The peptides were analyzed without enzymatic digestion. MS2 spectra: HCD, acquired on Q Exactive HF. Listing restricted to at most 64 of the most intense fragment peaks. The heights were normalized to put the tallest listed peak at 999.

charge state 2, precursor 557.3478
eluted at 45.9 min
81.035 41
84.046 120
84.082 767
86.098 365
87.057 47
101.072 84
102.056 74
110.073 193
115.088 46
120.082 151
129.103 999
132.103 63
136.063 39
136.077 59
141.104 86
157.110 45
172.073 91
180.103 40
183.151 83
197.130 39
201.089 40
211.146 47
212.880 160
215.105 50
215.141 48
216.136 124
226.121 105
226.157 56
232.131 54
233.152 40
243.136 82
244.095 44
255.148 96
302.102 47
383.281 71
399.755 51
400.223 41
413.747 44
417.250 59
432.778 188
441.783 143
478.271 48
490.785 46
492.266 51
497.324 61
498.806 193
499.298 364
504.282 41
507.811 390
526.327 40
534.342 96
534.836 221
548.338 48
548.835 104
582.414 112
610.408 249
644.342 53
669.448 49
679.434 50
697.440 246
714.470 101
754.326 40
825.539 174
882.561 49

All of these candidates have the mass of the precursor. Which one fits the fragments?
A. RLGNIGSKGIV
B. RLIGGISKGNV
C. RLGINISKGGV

Candidate B, RLIGGISKGNV.

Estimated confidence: very strong, 99%
Interpreted peaks: immonium K-NH3 (84.082) | immonium L/I (86.098) | b6 (610.408) | b7 (697.440) | b10²⁺ (498.806) | b9-H2O²⁺ (432.778) | b8 (825.539) | b9²⁺ (441.783) | a6 (582.414) | parent-NH3²⁺ (548.835) | b3 (383.281) | b5 (497.324) | y4 (417.250) | y2 (232.131) | y2-NH3 (215.105) | b7-H2O (679.434) | a7 (669.448) | b9 (882.561) | parent-H2O²⁺ (548.338) | immonium N (87.057) | y9-H2O²⁺ (413.747) | y5 (504.282) | y4-NH3 (400.223)